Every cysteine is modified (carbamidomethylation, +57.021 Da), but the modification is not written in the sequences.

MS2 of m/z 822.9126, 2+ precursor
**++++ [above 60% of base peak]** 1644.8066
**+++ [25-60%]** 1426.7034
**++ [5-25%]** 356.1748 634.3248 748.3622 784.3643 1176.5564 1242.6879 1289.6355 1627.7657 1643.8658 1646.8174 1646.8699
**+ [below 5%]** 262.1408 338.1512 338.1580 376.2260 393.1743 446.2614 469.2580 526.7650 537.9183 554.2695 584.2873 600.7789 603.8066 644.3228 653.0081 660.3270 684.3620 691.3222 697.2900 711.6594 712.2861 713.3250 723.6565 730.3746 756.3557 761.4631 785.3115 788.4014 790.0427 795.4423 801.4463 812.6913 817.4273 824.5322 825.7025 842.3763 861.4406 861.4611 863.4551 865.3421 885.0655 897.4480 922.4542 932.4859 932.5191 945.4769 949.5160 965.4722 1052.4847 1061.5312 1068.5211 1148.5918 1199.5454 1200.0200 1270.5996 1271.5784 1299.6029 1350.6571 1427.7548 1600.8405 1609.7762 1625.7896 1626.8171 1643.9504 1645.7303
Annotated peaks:
262.14 y2
338.16 b3-18
356.17 b3
446.26 y4
469.26 b4
584.29 b5
634.32 y6
713.33 b6
748.36 y7
784.36 b7
861.44 y8
897.45 b8
932.49 y9
1061.53 y10
1068.52 b10
1176.56 y11
1199.55 b11
1270.60 b12
1289.64 y12
1426.70 y13
1644.81 parent
Putative IDs:
- AFHIDEALNGMAIDK (confidence 99%)
Formula: C72H113N19O23S
Intensity explained: 58%
Observed mass: 1643.811 Da
Order not shown by the fragments: A1-F2, D14-K15

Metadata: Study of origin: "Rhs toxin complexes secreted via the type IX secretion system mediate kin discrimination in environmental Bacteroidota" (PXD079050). The sample derives from Chryseobacterium nematophagum. Sample details: material: culture supernatant (secreted proteins); time: overnight culture; extract: TCA precipitation. Digestion enzyme: trypsin. Instrument of acquisition: timsTOF HT.